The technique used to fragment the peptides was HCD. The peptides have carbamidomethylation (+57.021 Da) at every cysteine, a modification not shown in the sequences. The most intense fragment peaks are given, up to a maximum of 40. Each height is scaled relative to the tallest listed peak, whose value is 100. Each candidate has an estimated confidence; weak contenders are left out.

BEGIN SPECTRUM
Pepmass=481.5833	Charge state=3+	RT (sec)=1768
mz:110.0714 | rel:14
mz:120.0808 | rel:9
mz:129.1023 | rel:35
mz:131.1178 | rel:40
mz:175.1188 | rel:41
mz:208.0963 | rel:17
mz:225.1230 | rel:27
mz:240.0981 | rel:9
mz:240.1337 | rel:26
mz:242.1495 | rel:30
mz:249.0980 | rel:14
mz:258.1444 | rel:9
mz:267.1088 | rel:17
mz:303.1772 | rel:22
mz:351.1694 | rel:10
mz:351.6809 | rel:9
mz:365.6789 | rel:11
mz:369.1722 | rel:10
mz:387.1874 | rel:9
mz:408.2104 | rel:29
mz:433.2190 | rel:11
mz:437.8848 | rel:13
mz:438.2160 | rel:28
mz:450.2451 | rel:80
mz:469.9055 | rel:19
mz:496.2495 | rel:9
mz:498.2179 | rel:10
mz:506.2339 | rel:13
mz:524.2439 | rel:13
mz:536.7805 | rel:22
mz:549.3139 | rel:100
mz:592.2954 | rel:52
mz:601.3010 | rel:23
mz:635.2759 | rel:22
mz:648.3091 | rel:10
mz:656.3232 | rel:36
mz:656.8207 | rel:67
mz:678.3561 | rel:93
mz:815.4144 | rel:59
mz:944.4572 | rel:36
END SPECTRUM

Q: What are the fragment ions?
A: 110.0714 immonium H, 120.0808 immonium F, 175.1188 y(1), 225.1230 b(2)-NH3, 240.1337 int. EK-H2O, 242.1495 b(2), 249.0980 int. EH-H2O, 258.1444 int. EK, 267.1088 int. EH, 303.1772 y(2), 387.1874 int. EKE, 408.2104 y(6)++, 433.2190 y(3)-NH3, 450.2451 y(3), 524.2439 int. EKEH, 536.7805 y(8)++, 549.3139 y(4), 592.2954 y(9)-H2O++, 601.3010 y(9)++, 656.3232 y(10)-H2O++, 656.8207 y(10)-NH3++, 678.3561 y(5), 815.4144 y(6), 944.4572 y(7)

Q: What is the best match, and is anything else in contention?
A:
- LQEKEHEVFQR	confident

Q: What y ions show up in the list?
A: y1, y2, y3, y4, y5, y6, y7, y8 and y9.

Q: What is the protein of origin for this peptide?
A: DnaJ homolog subfamily A member 2 (DNAJA2, O60884), residues 252 to 262.